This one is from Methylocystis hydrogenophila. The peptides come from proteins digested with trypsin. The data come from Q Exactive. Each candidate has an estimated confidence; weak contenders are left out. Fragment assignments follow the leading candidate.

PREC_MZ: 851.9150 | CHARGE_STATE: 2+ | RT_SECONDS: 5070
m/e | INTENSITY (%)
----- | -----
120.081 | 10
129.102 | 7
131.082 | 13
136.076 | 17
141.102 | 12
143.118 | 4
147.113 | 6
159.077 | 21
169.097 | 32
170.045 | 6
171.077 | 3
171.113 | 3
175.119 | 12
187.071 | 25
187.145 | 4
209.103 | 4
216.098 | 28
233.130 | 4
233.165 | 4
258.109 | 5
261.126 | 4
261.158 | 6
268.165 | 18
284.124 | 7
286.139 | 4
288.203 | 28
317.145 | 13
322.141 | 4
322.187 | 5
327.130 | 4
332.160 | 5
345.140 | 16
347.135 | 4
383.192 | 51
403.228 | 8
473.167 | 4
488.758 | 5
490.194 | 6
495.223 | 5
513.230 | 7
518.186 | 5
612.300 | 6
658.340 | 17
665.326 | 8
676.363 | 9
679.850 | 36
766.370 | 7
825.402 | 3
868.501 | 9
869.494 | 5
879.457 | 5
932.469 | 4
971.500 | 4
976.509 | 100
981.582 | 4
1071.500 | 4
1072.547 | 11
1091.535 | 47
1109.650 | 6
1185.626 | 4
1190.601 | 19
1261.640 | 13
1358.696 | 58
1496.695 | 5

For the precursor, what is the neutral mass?
By the relation M = (m/z − 1.00728) × 2, M is 1701.815 Da.

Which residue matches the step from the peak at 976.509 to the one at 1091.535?
They sit 115.026 apart, and that matches aspartate (D) (residue mass 115.027).

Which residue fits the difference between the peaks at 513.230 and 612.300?
The step is 99.070; valine (V) has residue mass 99.068 and matches it.

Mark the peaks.
175.119 y1 +R | 288.203 y2 +L | 403.228 y3 +D | 665.326 y5 +FD | 766.370 y6 +T | 879.457 y7 +L | 976.509 y8 +P | 488.758 y8²⁺ | 1091.535 y9 +D | 1190.601 y10 +V | 1261.640 y11 +A | 1358.696 y12 +P | 679.850 y12²⁺ | 159.077 b2 +SA | 216.098 b3 +G | 345.140 b4 +E | 513.230 b6 +PA | 612.300 b7 +V | 327.130 b4-H2O | 495.223 b6-H2O | 131.082 a2 | 317.145 a4 | 141.102 internal PA-CO | 143.118 internal AV-CO | 169.097 internal PA | 171.113 internal AV | 187.071 internal GE | 258.109 internal AGE | 268.165 internal PAV | 284.124 internal GEP | 286.139 internal AVD | 383.192 internal PAVD | 120.081 imm. F

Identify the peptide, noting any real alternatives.
SAGEPAVDPLTFDDLR (very strong)

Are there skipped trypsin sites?
No, none.

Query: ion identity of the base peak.
It is y8 at m/z 976.509: the last 8 residues (PLTFDDLR), charge 1+.

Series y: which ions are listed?
y1, y2, y3, y5, y6, y7, y8, y9, y10, y11 and y12.

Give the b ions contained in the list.
b2, b3, b4, b6 and b7.